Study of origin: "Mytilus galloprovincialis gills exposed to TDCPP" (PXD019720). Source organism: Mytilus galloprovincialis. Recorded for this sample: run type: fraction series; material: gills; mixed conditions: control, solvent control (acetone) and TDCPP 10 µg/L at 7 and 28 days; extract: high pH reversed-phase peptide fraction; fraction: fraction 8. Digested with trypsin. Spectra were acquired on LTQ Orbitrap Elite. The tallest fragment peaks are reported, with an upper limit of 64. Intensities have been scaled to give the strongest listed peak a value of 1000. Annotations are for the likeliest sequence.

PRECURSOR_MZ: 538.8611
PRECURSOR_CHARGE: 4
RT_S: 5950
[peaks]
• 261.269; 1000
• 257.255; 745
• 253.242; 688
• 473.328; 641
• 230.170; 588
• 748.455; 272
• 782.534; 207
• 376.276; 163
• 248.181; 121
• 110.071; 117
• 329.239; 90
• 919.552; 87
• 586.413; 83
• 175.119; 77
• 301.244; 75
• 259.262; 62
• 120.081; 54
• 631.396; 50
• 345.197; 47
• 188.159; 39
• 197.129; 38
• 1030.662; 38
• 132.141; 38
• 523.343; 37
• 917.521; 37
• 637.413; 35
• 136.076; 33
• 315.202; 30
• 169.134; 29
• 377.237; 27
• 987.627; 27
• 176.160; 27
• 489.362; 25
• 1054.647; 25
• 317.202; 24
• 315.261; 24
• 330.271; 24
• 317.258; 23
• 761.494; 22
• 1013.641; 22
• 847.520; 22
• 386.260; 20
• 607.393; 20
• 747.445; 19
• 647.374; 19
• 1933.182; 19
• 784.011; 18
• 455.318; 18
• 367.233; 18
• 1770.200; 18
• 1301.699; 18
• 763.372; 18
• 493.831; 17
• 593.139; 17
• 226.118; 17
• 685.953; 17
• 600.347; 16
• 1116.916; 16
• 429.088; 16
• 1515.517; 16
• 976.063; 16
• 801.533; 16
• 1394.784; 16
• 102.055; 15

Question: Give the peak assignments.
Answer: 230.170 is tag ion, 317.202 is a1, 345.197 is b1, 376.276 is y1, 455.318 is y2-H2O, 473.328 is y2, 586.413 is y3, 685.953 is b6^2, 782.534 is y5, 784.011 is b8^2, 1013.641 is b5

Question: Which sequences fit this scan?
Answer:
- [+229.1629]-DK[+229.1629]TPLK[+229.1629]PVIPK[+229.1629] 0.99